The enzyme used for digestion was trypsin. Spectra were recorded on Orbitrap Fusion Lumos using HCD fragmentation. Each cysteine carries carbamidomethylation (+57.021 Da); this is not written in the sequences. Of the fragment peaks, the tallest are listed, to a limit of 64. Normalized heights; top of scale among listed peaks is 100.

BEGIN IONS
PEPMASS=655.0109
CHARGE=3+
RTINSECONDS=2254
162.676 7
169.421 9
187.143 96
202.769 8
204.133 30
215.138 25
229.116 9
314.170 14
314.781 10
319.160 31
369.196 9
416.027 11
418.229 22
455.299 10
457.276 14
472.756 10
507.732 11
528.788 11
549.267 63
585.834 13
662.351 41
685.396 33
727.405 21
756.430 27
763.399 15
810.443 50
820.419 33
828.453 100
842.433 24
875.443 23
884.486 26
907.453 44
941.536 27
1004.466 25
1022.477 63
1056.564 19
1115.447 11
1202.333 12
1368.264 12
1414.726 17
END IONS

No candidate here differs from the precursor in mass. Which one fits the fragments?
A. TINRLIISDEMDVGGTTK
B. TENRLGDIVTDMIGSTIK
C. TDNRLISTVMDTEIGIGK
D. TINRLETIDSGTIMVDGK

D, which is TINRLETIDSGTIMVDGK. Matched fragment ions of the b and y series: 1 for A, 0 for B, 1 for C and 15 for D.

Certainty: 99%
Explained peaks:
187.143 a2
204.133 y2
215.138 b2
229.116 internal ID
319.160 y3
418.229 y4
528.788 b9²⁺
549.267 y5
662.351 y6
727.405 b6
763.399 y7
810.443 b7-H2O
820.419 y8
828.453 b7
907.453 y9
941.536 b8
1004.466 y10-H2O
1022.477 y10
1056.564 b9
Likely also present: ALELQAPSVVQR, 2+, precursor 655.88. Ions: b3 314.170, y6 685.396, y7 756.430, y8 884.486